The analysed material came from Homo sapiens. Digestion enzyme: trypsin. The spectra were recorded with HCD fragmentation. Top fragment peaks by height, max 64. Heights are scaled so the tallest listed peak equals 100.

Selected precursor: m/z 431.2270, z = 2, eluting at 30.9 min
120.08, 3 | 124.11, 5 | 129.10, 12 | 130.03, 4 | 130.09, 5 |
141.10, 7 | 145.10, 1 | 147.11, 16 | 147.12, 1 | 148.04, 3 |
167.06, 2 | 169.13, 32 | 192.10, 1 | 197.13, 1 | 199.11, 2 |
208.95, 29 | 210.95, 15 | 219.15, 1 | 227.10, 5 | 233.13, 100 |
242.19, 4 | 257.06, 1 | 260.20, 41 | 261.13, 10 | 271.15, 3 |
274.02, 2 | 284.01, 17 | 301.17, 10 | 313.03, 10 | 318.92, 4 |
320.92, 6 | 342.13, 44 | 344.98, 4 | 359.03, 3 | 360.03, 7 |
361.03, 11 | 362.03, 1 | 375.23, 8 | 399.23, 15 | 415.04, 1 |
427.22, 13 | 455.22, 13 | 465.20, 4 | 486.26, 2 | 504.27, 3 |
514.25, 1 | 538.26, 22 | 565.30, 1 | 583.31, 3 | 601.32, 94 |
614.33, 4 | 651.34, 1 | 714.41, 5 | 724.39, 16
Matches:
#1 M(+15.99)LPEDIK (99%)
Mods: oxidation on M1 | Formula: C37H64N8O13S | Precursor mass error: +9.4 ppm | Matched intensity: 66% | Cleavages seen: 6 of 6 | Source protein: Cas scaffolding protein family member 4 (CASS4, Q9NQ75) | Residues: 568-574 | Measured neutral mass: 860.439 Da | Stretches of unproven order: none
Fragment annotation:
120.08, 3 = ? | 124.11, 5 = ? | 129.10, 12 = y1-H2O | 130.03, 4 = ? | 130.09, 5 = y1-NH3 |
141.10, 7 = ? | 145.10, 1 = ? | 147.11, 16 = y1 | 147.12, 1 = ? | 148.04, 3 = ? |
167.06, 2 = ? | 169.13, 32 = ? | 192.10, 1 = ? | 197.13, 1 = b2-CH4SO | 199.11, 2 = internal-PE-CO |
208.95, 29 = ? | 210.95, 15 = ? | 219.15, 1 = ? | 227.10, 5 = internal-PE | 233.13, 100 = a2 |
242.19, 4 = y2-H2O | 257.06, 1 = ? | 260.20, 41 = y2 | 261.13, 10 = b2 | 271.15, 3 = ? |
274.02, 2 = ? | 284.01, 17 = ? | 301.17, 10 = y5^2 | 313.03, 10 = ? | 318.92, 4 = ? |
320.92, 6 = ? | 342.13, 44 = internal-PED | 344.98, 4 = ? | 359.03, 3 = ? | 360.03, 7 = ? |
361.03, 11 = ? | 362.03, 1 = ? | 375.23, 8 = y3 | 399.23, 15 = p-CH4SO^2 | 415.04, 1 = ? |
427.22, 13 = ? | 455.22, 13 = internal-LPED | 465.20, 4 = ? | 486.26, 2 = y4-H2O | 504.27, 3 = y4 |
514.25, 1 = ? | 538.26, 22 = b5-CH4SO | 565.30, 1 = ? | 583.31, 3 = y5-H2O | 601.32, 94 = y5 |
614.33, 4 = ? | 651.34, 1 = b6-CH4SO | 714.41, 5 = y6 | 724.39, 16 = ?